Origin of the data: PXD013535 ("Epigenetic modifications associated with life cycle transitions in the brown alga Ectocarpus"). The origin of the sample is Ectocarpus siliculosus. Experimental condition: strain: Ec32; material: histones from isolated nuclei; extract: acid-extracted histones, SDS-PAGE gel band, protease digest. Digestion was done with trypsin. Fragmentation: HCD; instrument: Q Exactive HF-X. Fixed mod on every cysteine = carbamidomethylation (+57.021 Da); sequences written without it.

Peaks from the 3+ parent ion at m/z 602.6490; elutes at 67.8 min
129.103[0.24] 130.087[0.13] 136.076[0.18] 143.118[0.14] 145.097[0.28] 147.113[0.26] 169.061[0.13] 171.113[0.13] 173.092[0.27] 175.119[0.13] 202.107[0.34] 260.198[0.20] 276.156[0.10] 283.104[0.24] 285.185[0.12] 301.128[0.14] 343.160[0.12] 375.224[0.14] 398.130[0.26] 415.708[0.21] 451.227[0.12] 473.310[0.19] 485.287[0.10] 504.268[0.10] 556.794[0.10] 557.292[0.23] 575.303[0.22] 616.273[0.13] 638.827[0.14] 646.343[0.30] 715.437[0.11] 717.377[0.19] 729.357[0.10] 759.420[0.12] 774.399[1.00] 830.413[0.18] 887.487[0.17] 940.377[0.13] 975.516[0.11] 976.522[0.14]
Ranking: {"TAAAM(ox)ATLTALGAAAEVEK": 0.99}
Theoretical neutral mass: 1804.9241 Da | Error: +0.6 ppm | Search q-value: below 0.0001 | Neutral mass: 1804.925 Da
Ions assigned: 129.10 (y1-H2O) | 130.09 (y1-NH3) | 143.12 (LG-CO internal) | 145.10 (a2) | 147.11 (y1) | 171.11 (LG internal) | 173.09 (b2) | 276.16 (y2) | 343.16 (AAAE internal) | 375.22 (y3) | 504.27 (y4) | 557.29 (y5-H2O) | 575.30 (y5) | 616.27 (b7-H2O) | 646.34 (y6) | 717.38 (y7) | 729.36 (b8-H2O) | 774.40 (y8) | 830.41 (b9-H2O) | 887.49 (y9)